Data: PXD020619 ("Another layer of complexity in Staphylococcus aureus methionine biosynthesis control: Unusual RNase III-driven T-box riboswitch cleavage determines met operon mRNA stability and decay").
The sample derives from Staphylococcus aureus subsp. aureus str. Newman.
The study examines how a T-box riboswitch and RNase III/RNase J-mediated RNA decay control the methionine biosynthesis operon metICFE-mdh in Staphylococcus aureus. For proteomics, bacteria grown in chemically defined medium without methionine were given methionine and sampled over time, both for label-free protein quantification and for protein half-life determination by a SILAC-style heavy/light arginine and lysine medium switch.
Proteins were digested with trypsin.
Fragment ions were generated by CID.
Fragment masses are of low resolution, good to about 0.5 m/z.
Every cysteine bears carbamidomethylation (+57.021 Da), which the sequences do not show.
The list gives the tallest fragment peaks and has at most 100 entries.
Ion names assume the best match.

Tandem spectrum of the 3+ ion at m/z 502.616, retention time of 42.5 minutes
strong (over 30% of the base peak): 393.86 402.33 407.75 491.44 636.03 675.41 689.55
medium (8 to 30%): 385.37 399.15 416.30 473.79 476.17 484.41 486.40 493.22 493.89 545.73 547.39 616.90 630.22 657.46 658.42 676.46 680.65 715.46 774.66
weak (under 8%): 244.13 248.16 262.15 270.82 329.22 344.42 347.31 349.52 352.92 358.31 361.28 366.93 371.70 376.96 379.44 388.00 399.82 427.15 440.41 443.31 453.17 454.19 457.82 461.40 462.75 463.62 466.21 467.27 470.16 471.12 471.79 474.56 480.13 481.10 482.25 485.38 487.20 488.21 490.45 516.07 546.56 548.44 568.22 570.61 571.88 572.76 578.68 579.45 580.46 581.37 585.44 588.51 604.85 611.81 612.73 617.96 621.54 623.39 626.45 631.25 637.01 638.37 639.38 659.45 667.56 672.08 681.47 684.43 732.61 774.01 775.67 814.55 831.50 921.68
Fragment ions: y2+ +TK = 248.16; y3+ +V = 347.31; y4+ +E = 476.17; y5+ +A = 547.39; y6+ +Q = 675.41; y7+ +V = 774.66; y12++ = 689.55; b2+ +KD = 244.13; b5+ +KVN = 585.44; b7+ +FV = 831.50; b7++ = 416.30; b11++ = 630.22; y6-NH3+ = 658.42; b12++ or y12-H2O++ = 680.65; y5+ isotope = 548.44; y6-NH3+ isotope = 659.45; y6+ isotope = 676.46; y7+ isotope = 775.67
Leading candidate: KDKVNFVQAEVTK
Match confidence: confident
Backbone bonds with an ion: 9 of 12
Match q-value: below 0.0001
Organism: Staphylococcus aureus
Residues the ladder does not order: K3-N5, T12-K13